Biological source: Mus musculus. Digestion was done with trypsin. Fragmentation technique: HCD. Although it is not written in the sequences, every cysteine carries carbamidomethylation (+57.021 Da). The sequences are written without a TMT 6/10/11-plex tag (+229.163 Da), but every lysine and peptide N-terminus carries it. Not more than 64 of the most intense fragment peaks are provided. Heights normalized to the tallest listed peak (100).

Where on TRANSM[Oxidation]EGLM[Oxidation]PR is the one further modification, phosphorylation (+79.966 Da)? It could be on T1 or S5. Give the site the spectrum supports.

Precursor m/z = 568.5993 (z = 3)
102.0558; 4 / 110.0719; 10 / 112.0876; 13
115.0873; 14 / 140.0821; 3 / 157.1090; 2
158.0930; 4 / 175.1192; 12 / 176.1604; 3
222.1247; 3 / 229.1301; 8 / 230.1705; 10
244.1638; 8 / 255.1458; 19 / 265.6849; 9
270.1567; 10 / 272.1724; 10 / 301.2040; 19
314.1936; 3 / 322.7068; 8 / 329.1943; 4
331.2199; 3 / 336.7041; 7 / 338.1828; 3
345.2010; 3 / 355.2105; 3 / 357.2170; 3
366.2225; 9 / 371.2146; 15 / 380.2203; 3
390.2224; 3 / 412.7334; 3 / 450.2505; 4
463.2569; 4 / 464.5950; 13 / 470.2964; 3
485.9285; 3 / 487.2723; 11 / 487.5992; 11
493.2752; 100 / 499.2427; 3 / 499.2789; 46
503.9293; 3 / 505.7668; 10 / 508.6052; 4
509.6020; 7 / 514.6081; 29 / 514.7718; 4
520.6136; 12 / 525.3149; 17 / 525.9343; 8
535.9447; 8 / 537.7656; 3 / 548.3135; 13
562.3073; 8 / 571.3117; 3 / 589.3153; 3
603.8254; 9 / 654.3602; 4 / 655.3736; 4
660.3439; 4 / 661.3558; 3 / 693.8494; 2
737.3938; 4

For b2++ at 244.1638, b1 at 331.2199 and b4++ at 336.7041, S5 gives a match and placement on T1 gives none. The modification is assigned to S5: TRANS[Phospho]M[Oxidation]EGLM[Oxidation]PR.

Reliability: firm
Peak annotations: 102.0558 -> Imm-E; 112.0876 -> Imm-R-NH3; 157.1090 -> y1-H2O; 158.0930 -> y1-NH3; 175.1192 -> y1; 230.1705 -> whole tag; 244.1638 -> b2++; 255.1458 -> y2-NH3; 272.1724 -> y2; 331.2199 -> b1; 336.7041 -> b4++; 355.2105 -> y3-CH4SO; 371.2146 -> b5-H3PO4++; 470.2964 -> b2-NH3; 525.3149 -> y5-CH4SO; 535.9447 -> precursor-H3PO4+++; 537.7656 -> b8-H3PO4++; 589.3153 -> y5; 654.3602 -> y6-CH4SO; 655.3736 -> b4-NH3